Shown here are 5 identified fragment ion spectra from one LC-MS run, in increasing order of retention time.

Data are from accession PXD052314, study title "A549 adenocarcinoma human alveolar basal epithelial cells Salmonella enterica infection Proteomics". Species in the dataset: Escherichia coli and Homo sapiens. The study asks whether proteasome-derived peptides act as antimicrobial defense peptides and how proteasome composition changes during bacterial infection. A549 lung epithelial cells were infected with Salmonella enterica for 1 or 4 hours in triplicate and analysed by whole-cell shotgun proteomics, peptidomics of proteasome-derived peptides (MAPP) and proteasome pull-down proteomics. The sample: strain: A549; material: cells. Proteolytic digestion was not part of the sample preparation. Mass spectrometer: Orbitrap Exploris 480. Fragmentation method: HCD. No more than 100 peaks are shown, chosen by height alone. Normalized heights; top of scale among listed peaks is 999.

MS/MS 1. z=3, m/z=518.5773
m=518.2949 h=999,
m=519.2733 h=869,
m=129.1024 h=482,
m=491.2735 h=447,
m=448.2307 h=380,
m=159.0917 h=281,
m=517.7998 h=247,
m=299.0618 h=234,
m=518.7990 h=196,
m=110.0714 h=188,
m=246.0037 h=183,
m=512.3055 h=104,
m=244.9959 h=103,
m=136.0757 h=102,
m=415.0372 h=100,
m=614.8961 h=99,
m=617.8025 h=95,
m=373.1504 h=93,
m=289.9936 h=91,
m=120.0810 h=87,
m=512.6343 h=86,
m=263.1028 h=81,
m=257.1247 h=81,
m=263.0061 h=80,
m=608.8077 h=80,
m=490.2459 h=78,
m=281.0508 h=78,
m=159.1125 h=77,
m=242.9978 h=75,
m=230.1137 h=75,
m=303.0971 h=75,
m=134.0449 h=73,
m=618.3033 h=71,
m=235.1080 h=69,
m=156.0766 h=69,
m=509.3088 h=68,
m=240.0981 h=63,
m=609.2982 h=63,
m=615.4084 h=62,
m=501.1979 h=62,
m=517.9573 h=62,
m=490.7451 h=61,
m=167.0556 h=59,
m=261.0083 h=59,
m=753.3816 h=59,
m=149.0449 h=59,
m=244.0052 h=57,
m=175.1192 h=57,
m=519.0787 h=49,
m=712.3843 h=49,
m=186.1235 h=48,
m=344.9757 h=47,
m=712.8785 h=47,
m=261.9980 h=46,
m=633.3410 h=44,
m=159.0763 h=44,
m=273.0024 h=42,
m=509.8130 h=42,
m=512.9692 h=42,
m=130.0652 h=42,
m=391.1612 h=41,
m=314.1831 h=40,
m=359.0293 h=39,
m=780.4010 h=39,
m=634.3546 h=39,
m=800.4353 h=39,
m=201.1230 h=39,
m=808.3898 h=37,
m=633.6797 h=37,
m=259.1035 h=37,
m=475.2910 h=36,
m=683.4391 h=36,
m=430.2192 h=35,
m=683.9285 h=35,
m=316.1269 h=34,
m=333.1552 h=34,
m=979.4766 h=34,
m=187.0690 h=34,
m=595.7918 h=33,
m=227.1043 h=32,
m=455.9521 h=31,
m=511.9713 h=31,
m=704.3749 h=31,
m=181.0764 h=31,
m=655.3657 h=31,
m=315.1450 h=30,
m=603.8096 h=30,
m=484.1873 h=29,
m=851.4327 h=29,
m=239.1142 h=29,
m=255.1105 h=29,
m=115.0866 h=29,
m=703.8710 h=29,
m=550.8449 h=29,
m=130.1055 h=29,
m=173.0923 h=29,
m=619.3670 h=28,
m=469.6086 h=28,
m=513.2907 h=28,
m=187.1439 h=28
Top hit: RMEKAHPEPGTWD, fairly confident
Modified residues: none | Chemical formula: C67H100N20O21S | Intensity explained: 10% | Protein's organism: Homo sapiens
Fragment annotation: [(134.04, "y1+"), (753.38, "b6+"), (979.48, "b8+"), (490.25, "b8++"), (617.80, "b11++"), (110.07, "imm H"), (159.09, "imm W"), (490.75, "b8++ 13C"), (618.30, "b11++ 13C")]

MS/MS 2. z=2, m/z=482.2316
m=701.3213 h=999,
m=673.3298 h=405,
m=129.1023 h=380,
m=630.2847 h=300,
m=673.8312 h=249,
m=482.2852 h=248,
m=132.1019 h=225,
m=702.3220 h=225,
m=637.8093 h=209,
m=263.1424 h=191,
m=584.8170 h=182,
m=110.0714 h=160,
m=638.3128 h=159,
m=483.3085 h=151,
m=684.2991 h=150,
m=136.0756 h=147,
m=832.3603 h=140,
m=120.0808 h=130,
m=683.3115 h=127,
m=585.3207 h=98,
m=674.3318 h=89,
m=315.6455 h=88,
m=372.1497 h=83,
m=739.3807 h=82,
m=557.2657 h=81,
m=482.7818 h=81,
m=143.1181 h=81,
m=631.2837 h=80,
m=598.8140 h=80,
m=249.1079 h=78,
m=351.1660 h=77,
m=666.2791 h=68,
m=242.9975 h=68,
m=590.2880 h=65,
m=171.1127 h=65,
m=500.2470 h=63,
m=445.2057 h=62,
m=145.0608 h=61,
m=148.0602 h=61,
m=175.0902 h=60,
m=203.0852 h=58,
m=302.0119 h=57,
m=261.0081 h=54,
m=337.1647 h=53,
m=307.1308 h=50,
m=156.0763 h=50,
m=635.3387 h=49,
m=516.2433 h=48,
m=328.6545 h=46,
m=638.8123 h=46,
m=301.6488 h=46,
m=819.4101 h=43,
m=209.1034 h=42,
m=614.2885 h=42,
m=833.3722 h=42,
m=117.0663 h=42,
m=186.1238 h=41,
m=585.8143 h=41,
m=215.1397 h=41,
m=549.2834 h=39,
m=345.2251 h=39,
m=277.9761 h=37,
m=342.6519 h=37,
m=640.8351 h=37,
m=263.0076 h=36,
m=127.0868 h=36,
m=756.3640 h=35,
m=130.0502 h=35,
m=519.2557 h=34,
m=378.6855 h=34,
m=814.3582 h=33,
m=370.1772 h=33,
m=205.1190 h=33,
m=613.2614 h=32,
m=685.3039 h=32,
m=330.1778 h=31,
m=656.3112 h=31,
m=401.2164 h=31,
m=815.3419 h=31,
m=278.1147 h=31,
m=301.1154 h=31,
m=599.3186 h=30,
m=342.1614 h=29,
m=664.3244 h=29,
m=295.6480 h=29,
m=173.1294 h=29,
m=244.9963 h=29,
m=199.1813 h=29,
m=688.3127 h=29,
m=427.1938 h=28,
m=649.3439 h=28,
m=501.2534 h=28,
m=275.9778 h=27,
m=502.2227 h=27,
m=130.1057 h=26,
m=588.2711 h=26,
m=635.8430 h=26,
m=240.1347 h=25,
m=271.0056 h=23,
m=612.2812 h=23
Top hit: SGGKDGQAML, confident
Modified residues: none | Chemical formula: C38H66N12O15S | Intensity explained: 44% | Protein's organism: Homo sapiens
Fragment annotation: [(132.10, "y1+"), (263.14, "y2+"), (519.26, "y5+"), (819.41, "y8+"), (145.06, "b2+"), (330.18, "b4+"), (445.21, "b5+"), (502.22, "b6+"), (630.28, "b7+"), (315.65, "b7++"), (701.32, "b8+"), (351.17, "b8++"), (832.36, "b9+"), (427.19, "b5-H2O+"), (613.26, "b7-NH3+"), (307.13, "b7-NH3++"), (683.31, "b8-H2O+"), (684.30, "b8-NH3+"), (342.16, "b8-H2O++"), (342.65, "b8-NH3++"), (814.36, "b9-H2O+"), (815.34, "b9-NH3+"), (117.07, "a2+"), (673.33, "a8+"), (301.12, "internal-DGQ"), (372.15, "internal-DGQA"), (631.28, "b7+ 13C"), (674.33, "a8+ 13C"), (685.30, "b8-NH3+ 13C"), (702.32, "b8+ 13C")]

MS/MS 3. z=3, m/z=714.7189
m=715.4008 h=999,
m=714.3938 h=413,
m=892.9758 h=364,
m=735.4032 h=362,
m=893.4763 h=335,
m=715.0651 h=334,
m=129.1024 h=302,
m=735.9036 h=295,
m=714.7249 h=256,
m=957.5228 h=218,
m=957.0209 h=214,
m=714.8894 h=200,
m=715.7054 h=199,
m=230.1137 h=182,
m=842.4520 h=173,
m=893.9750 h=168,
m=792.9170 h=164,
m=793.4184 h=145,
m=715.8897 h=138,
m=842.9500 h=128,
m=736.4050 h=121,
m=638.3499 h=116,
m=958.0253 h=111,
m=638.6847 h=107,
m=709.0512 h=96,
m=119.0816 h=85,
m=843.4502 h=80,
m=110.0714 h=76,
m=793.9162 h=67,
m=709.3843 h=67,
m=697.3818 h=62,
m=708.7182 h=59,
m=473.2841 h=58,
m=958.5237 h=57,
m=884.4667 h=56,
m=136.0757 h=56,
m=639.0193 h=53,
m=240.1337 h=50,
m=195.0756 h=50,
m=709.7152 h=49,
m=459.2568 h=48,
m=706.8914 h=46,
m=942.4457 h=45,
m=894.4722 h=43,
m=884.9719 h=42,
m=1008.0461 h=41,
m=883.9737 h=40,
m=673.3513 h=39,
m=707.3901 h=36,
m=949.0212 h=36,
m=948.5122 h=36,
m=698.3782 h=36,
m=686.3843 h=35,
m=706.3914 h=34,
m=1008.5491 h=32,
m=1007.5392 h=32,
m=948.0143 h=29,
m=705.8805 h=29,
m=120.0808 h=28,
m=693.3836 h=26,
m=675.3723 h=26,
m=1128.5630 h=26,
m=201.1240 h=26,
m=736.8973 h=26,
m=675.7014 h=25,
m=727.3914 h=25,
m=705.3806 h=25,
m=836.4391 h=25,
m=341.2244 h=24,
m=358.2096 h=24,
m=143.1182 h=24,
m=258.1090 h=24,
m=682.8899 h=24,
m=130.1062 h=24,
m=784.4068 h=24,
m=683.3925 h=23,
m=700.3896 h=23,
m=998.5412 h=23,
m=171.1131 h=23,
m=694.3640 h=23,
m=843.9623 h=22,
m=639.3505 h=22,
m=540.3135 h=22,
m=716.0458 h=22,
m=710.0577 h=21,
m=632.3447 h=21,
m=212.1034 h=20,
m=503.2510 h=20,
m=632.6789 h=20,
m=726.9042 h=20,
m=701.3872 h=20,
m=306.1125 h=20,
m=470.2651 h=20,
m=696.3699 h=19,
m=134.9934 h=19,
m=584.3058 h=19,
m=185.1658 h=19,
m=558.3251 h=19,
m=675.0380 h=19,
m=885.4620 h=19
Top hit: TQKTVDGPSGKLWRDGRGAL, fairly confident
Modified residues: none | Chemical formula: C92H152N30O29 | Intensity explained: 51% | Protein's organism: Homo sapiens
Fragment annotation: [(473.28, "y5+"), (706.89, "y13++"), (735.40, "y14++"), (792.92, "y15++"), (842.45, "y16++"), (892.98, "y17++"), (957.02, "y18++"), (638.35, "y18+++"), (230.11, "b2+"), (358.21, "b3+"), (459.26, "b4+"), (558.33, "b5+"), (673.35, "b6+"), (727.39, "y7-NH3+"), (784.41, "y15-NH3++"), (883.97, "y17-H2O++"), (884.47, "y17-NH3++"), (948.01, "y18-H2O++"), (212.10, "b2-H2O+"), (540.31, "b5-H2O+"), (708.72, "prec-H2O+++"), (709.05, "prec-NH3+++"), (201.12, "internal-TV"), (638.68, "y18+++ 13C"), (639.02, "y18+++ 13C2"), (639.35, "y18+++ 13C3"), (707.39, "y13++ 13C"), (709.38, "prec-NH3+++ 13C"), (709.72, "prec-NH3+++ 13C2"), (735.90, "y14++ 13C"), (736.41, "y14++ 13C2"), (793.42, "y15++ 13C"), (793.92, "y15++ 13C2"), (842.95, "y16++ 13C"), (843.45, "y16++ 13C2"), (884.97, "y17-NH3++ 13C"), (893.48, "y17++ 13C"), (893.98, "y17++ 13C2"), (894.47, "y17++ 13C3"), (948.51, "y18-H2O++ 13C"), (949.02, "y18-H2O++ 13C2"), (957.52, "y18++ 13C"), (958.03, "y18++ 13C2"), (958.52, "y18++ 13C3")]

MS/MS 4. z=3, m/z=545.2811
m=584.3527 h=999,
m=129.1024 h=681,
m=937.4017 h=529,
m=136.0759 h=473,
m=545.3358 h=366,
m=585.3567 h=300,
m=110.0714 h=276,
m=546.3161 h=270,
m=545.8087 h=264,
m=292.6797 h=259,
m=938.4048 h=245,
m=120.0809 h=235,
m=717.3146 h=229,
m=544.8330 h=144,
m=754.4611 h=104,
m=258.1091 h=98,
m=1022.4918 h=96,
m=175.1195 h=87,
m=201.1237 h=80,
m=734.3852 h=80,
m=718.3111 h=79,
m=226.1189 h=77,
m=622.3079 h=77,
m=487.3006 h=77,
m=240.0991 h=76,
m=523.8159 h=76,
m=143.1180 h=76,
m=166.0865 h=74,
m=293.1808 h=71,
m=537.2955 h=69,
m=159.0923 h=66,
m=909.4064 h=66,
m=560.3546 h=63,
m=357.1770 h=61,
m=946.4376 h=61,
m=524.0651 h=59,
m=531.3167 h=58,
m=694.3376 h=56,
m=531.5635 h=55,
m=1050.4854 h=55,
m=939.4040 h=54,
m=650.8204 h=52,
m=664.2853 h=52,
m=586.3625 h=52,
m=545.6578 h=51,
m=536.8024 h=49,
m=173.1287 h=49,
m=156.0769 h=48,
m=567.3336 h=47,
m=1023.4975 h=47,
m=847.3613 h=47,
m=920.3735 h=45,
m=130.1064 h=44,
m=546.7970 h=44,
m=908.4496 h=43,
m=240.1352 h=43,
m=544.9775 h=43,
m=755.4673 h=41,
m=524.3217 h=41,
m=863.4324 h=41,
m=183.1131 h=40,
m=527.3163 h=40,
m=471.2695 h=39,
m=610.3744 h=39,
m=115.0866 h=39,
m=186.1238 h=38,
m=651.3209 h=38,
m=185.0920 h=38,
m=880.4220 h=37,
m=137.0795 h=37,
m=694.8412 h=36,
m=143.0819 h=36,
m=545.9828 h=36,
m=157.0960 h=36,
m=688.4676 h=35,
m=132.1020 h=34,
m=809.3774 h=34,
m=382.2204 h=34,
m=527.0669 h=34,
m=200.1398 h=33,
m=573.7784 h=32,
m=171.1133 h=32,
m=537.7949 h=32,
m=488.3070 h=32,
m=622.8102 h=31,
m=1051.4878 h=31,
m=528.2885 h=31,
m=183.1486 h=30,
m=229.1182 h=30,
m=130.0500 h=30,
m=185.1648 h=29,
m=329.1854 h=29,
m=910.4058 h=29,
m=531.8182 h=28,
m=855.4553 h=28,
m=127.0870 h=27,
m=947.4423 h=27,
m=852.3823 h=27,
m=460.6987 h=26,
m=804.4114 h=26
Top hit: TRDETNYGIPQRAL, confident
Modified residues: none | Chemical formula: C69H112N22O24 | Intensity explained: 42% | Protein's organism: Homo sapiens
Fragment annotation: [(132.10, "y1+"), (487.30, "y4+"), (584.35, "y5+"), (292.68, "y5++"), (754.46, "y7+"), (717.31, "b6+"), (937.40, "b8+"), (1050.49, "b9+"), (920.37, "b8-NH3+"), (909.41, "a8+"), (1022.49, "a9+"), (382.22, "internal-PQR"), (136.08, "imm Y"), (137.08, "imm Y 13C"), (293.18, "y5++ 13C"), (488.31, "y4+ 13C"), (585.36, "y5+ 13C"), (586.36, "y5+ 13C2"), (755.47, "y7+ 13C"), (910.41, "a8+ 13C"), (938.40, "b8+ 13C"), (939.40, "b8+ 13C2"), (1023.50, "a9+ 13C"), (1051.49, "b9+ 13C")]

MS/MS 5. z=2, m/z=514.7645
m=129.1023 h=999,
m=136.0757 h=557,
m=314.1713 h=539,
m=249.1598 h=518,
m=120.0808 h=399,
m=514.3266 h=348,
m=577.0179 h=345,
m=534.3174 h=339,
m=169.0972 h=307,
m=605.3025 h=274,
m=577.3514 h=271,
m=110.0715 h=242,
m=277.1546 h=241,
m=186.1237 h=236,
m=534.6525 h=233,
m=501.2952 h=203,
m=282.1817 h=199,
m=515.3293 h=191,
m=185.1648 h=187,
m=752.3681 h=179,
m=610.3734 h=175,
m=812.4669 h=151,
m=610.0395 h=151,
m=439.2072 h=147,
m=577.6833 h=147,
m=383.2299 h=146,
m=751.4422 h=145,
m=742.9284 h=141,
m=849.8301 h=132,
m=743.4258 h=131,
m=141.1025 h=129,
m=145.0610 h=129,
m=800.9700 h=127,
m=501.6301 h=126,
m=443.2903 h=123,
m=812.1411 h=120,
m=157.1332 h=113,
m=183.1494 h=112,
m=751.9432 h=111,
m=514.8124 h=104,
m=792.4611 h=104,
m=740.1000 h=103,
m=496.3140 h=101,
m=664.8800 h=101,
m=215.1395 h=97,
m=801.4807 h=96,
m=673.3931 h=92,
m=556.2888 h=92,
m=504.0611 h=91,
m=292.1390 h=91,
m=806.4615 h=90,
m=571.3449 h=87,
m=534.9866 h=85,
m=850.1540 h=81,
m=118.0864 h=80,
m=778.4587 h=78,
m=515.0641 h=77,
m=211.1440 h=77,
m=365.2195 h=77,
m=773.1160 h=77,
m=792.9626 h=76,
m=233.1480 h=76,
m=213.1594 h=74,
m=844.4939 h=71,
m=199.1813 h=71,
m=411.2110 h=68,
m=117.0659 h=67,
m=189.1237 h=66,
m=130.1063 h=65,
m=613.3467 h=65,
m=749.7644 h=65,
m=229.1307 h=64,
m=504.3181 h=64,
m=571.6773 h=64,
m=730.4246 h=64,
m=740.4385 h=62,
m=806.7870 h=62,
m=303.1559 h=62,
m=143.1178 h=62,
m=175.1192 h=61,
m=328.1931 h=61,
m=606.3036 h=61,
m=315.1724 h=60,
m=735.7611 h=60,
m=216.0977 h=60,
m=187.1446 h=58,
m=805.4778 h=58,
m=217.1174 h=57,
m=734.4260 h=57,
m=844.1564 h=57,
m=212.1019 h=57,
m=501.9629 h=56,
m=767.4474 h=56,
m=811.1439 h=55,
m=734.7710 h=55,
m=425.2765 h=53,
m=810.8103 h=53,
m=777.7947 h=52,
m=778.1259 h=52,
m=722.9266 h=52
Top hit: YLFPGHPPT, fairly confident
Modified residues: none | Chemical formula: C51H69N11O12 | Intensity explained: 25% | Protein's organism: Homo sapiens
Fragment annotation: [(217.12, "y2+"), (314.17, "y3+"), (605.30, "y6+"), (303.16, "y6++"), (752.37, "y7+"), (277.15, "b2+"), (249.16, "a2+"), (292.14, "internal-PGH"), (439.21, "internal-FPGH"), (110.07, "imm H"), (120.08, "imm F"), (136.08, "imm Y"), (315.17, "y3+ 13C"), (606.30, "y6+ 13C")]